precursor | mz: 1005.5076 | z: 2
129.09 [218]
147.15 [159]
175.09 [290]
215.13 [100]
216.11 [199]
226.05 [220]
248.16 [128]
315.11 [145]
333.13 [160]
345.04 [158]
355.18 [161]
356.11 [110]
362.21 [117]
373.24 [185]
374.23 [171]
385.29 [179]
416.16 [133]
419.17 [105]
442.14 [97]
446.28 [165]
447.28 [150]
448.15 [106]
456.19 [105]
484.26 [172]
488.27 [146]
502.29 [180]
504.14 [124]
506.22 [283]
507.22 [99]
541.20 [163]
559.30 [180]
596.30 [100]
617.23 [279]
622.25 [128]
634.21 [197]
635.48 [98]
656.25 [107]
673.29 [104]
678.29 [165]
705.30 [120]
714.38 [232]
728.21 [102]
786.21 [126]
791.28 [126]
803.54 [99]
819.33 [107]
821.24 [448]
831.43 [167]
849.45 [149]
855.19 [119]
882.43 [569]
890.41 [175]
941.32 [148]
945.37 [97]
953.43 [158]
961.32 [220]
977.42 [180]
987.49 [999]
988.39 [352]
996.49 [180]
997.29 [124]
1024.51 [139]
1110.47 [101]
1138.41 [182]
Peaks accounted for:
ion	m/z
y1	175.09
b2	216.11
b3	315.11
y3	385.29
b4	416.16
y5	617.23
y6	714.38
y8	882.43
y9	953.43
precursor-H2O^2	996.49
y10	1024.51
b11-H2O	1110.47
First choice: SQVTENNVNAAPAPMTPLR [secure]
Mass error: +0.3 ppm
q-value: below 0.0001
Measured neutral mass: 2009.001 Da
Stretches of unproven order: S1-Q2, E5-N9, P12-A13, M15-T16, P17-L18

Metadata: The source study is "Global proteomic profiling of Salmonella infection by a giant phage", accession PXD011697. The analysed material came from Salmonella phage SPN3US. Recorded for this sample: material: cells; medium: M9CA medium with glucose. Cleavage enzyme: trypsin. The peptides were measured on Orbitrap Fusion Lumos. Expect fragment mass errors of up to 0.5 m/z.